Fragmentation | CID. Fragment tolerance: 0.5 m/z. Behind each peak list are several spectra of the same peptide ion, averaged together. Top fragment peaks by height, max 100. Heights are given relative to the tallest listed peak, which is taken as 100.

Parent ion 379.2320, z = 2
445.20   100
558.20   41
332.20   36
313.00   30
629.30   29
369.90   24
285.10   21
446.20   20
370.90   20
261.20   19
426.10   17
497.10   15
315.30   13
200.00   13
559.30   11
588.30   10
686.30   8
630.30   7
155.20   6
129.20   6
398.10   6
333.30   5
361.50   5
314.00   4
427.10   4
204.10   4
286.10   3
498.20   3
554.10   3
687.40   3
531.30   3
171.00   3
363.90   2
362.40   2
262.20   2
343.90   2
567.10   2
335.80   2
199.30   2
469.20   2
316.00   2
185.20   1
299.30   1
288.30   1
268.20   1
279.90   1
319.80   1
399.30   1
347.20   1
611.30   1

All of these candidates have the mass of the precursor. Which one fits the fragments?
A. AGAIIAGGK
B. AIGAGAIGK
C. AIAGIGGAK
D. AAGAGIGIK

Result: A, AGAIIAGGK. Totals of matched b and y ions: 17 for A, 9 for B, 8 for C and 7 for D.

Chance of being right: 0.99
Annotation: b3 at 200.00; y2 at 204.10; y3 at 261.20; a4 at 285.10; b4 at 313.00; y7++ at 315.30; y4 at 332.20; p-H2O++ at 369.90; a5 at 398.10; b5 at 426.10; b5 isotope at 427.10; y5 at 445.20; y5 isotope at 446.20; b6 at 497.10; b6 isotope at 498.20; b7 at 554.10; y6 at 558.20; y6 isotope at 559.30; y7 at 629.30; y7 isotope at 630.30; y8 at 686.30; y8 isotope at 687.40